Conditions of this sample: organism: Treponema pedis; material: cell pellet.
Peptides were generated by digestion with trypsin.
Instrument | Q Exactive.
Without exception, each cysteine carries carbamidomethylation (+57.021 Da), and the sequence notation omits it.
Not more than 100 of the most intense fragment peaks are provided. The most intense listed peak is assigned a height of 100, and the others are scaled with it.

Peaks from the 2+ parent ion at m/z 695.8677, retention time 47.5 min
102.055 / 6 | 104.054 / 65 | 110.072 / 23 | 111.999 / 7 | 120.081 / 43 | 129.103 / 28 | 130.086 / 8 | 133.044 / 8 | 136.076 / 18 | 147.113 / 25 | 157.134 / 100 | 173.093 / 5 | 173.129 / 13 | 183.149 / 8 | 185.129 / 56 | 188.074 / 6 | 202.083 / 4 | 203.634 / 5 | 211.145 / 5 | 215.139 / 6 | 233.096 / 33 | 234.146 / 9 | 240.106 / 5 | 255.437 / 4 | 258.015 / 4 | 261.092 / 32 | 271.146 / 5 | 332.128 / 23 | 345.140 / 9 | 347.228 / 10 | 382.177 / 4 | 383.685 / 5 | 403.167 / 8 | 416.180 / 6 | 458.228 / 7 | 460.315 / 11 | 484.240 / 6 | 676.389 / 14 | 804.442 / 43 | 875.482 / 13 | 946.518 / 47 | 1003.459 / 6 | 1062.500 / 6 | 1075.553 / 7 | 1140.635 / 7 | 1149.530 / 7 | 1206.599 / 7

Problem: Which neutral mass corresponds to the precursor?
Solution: (m/z − 1.00728) × 2 = 1389.721 Da.

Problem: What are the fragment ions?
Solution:
  147.113 y1 +K
  234.146 y2 +S
  347.228 y3 +L
  460.315 y4 +L
  676.389 y6 +TD
  804.442 y8 +GA
  875.482 y9 +A
  946.518 y10 +A
  1075.553 y11 +E
  1206.599 y12 +M
  185.129 b2 +AI
  129.103 y1-H2O
  130.086 y1-NH3
  157.134 a2
  173.093 int(AT)
  233.096 int(ME-CO)
  261.092 int(ME)
  332.128 int(MEA)
  345.140 int(GATD)
  403.167 int(MEAA)
  102.055 immonium E
  104.054 immonium M

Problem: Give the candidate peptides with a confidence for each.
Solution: AIMEAAGATDLLSK (99%)

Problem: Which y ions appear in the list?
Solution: y1, y2, y3, y4, y6, y8, y9, y10, y11 and y12.

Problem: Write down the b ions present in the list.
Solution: b2.

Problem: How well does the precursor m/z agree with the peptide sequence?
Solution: The computed m/z is 695.8660; the error is therefore +2.5 ppm.

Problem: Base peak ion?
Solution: m/z 157.134 is a2: the first 2 residues (AI), charge 1+, minus CO.